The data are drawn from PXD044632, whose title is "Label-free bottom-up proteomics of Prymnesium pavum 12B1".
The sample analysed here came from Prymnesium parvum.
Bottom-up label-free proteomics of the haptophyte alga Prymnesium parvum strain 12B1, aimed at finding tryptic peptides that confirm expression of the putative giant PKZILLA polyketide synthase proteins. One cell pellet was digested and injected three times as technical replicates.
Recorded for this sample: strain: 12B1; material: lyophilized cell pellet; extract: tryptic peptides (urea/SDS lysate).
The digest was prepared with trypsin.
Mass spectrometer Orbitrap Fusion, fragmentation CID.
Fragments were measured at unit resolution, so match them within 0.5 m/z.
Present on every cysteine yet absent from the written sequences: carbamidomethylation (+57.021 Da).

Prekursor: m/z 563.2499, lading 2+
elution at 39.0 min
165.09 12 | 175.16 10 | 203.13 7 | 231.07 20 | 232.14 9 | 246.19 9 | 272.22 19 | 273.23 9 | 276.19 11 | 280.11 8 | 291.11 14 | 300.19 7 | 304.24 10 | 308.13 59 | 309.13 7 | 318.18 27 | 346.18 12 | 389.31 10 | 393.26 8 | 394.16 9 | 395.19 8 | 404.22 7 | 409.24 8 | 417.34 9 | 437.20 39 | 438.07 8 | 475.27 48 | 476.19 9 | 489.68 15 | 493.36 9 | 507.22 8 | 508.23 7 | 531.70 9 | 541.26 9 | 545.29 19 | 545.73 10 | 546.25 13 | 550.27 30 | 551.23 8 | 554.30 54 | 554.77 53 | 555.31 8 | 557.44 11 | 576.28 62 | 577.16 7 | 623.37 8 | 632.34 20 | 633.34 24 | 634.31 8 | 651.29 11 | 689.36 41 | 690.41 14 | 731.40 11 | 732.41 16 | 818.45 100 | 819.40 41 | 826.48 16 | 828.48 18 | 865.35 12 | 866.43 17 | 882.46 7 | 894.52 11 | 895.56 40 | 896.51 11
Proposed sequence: FCELTGNER
Estimated confidence: high
Modified residues: only the fixed ones | Calculated monoisotopic mass: 1124.4921 Da | Precursor mass error: -6.0 ppm | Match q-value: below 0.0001 | Neutral mass: 1124.485 Da | Order not shown by the fragments: F1-C2, G6-N7
Annotated peaks: 175.16 is y1, 280.11 is a2, 304.24 is y2, 308.13 is b2, 409.24 is a3, 437.20 is b3, 438.07 is b3 13C, 475.27 is y4, 476.19 is y4 13C, 550.27 is b4, 551.23 is b4 13C, 554.30 is p-H2O++, 576.28 is y5, 577.16 is y5 13C, 623.37 is a5, 633.34 is b5-H2O, 651.29 is b5, 689.36 is y6, 690.41 is y6 13C, 818.45 is y7, 819.40 is y7 13C